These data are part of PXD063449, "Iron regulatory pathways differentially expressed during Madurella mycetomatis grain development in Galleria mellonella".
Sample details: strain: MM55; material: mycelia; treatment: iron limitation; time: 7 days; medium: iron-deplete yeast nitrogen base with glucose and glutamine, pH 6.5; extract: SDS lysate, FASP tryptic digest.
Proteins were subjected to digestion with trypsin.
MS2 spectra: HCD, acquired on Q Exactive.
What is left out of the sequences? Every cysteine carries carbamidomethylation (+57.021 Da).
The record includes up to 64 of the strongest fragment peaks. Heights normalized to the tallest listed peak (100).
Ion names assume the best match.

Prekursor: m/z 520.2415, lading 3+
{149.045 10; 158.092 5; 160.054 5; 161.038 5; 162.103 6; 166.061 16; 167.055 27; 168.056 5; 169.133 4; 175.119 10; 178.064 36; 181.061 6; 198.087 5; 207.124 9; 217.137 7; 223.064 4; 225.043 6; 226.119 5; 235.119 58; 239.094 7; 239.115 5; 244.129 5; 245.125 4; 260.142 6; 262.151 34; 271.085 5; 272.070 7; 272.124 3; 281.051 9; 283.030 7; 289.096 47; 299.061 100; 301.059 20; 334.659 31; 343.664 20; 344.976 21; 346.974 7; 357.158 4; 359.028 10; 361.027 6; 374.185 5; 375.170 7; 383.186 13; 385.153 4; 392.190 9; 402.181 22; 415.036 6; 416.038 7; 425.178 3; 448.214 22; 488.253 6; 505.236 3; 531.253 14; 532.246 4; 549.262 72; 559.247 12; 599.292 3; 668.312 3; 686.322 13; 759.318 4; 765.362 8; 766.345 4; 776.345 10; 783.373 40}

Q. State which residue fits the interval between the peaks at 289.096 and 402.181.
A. The two peaks differ by 113.085; this matches leucine or isoleucine (L/I), residue mass 113.084.

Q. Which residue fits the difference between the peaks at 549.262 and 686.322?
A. A residue mass of 137.059, that of histidine (H), matches the observed gap of 137.060.

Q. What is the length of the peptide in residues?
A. 13 residues long.

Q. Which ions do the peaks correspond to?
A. 158.09 [y1-NH3], 175.12 [y1], 207.12 [internal PH-CO], 235.12 [internal PH], 239.12 [internal HT], 244.13 [internal KD], 245.13 [y2-NH3], 260.14 [internal MK], 262.15 [y2], 271.09 [b2-H2O], 272.07 [b2-NH3], 289.10 [b2], 334.66 [y6-H2O++], 343.66 [y6++], 374.19 [a3], 375.17 [internal MKD], 383.19 [y7-H2O++], 385.15 [b3-NH3], 392.19 [y7++], 402.18 [b3], 425.18 [internal HTGE], 448.21 [y4], 488.25 [internal IMKD], 505.24 [y9-NH3++], 531.25 [y5-H2O], 549.26 [y5], 668.31 [y6-H2O], 686.32 [y6], 759.32 [b6-NH3], 765.36 [y7-H2O], 766.35 [y7-NH3], 776.35 [b6], 783.37 [y7]

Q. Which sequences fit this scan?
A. CQIMKDPHTGESR
How sure: 0.99
Other candidates: none

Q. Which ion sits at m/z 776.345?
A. m/z 776.345 is assigned as b6, that is, the first 6 residues (CQIMKD), charge 1+.

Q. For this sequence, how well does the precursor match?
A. From the calculated m/z, 520.2415, an error of -0.1 ppm follows.